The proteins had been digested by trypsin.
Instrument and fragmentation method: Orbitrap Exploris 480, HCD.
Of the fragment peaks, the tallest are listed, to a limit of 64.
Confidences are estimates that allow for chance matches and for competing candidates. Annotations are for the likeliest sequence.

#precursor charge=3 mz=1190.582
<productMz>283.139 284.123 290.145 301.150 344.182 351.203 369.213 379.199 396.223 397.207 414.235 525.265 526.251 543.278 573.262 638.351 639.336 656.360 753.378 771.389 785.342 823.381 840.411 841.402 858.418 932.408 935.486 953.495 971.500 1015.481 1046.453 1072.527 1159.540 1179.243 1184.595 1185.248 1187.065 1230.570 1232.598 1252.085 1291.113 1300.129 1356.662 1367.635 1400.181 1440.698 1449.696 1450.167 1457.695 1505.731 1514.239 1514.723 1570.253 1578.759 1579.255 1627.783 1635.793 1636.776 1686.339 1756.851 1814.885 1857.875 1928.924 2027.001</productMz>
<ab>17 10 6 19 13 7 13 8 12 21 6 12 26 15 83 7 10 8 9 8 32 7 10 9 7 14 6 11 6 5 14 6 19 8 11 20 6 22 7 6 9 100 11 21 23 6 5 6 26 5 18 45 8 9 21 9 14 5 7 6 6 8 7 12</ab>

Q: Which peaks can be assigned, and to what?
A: y2 +DR = 290.145, y5 +GPE = 573.262, y7 +PD = 785.342, y8 +F = 932.408, y9 +N = 1046.453, y10 +L = 1159.540, y11 +A = 1230.570, y12 +H = 1367.635, y13 +F = 1514.723, y14 +L = 1627.783, y15 +E = 1756.851, y16 +T = 1857.875, y17 +A = 1928.924, y18^2 +T = 1015.481, y21^2 +TEL = 1187.065, y23^2 +PE = 1300.129, y24^2 +L = 1356.662, y25^2 +S = 1400.181, y26^2 +D = 1457.695, y27^2 +L = 1514.239, y28^2 +E = 1578.759, b3 +QAT = 301.150, b4 +L = 414.235, b5 +E = 543.278, b6 +L = 656.360, b7 +D = 771.389, b8 +S = 858.418, b9 +L = 971.500, y23-18^2 = 1291.113, y27-17^2 = 1505.731, y28-17^2 = 1570.253, b3-18 = 283.139, b3-17 = 284.123, b4-18 = 396.223, b4-17 = 397.207, b5-18 = 525.265, b5-17 = 526.251, b6-18 = 638.351, b6-17 = 639.336, b7-18 = 753.378, b8-18 = 840.411, b8-17 = 841.402, b9-18 = 953.495, parent-18^3 = 1184.595, int. TLE = 344.182, y28^2 iso1 = 1579.255

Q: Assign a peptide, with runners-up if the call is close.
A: QATLELDSLPETELTATELFHALNFPDGPEDR
Certainty: near certain
Alternatives: none

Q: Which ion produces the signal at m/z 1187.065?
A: Peak at m/z 1187.065, assigned y21^2: the last 21 residues (TELTATELFHALNFPDGPEDR), charge 2+.

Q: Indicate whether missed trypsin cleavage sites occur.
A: Missed cleavages: none.

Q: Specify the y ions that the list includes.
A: y2, y5, y7, y8, y9, y10, y11, y12, y13, y14, y15, y16, y17, y18, y21, y23, y24, y25, y26, y27 and y28.

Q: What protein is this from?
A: Uncharacterized protein (Pden_0427, A1AZ47), residues 134 to 165.